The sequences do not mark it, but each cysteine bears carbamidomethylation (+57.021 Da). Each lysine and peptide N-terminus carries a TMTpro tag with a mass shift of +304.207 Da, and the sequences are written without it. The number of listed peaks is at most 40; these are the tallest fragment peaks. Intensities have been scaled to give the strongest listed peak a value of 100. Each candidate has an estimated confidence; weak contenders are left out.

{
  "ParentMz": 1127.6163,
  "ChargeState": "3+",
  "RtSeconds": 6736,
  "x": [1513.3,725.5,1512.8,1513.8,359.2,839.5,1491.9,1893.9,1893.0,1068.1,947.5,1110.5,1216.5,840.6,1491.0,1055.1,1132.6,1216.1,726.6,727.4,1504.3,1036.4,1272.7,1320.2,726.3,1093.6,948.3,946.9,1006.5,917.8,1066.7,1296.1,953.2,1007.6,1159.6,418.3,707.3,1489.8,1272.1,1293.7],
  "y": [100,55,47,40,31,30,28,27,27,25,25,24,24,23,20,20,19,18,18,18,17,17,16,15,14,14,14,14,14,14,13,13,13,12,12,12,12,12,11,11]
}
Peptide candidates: {"ILPIEDM[Oxidation]PFLEDGTPVDIILNPLGVPSR": "good"}
Intensity explained: 25%; Protein match: DNA-directed RNA polymerase subunit beta (rpoB, A0A291QE99); Taxon: Streptomyces formicae
Labelled peaks:
359.2: y3
418.3: b1
707.3: y7-H2O
725.5: y7
726.3: y7 isotope
839.5: y8
946.9: y18^2 or b14^2
1132.6: b7
1272.1: b20^2
1293.7: y12
1489.8: y14 or b10

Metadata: Sample organism: Streptomyces formicae. The sample: material: whole-cell biomass; medium: SFM agar; time: 5 days growth. Proteins were cut into peptides with trypsin. Fragmentation by CID; spectra measured on Orbitrap Eclipse. Fragment masses are of low resolution, good to about 0.5 m/z.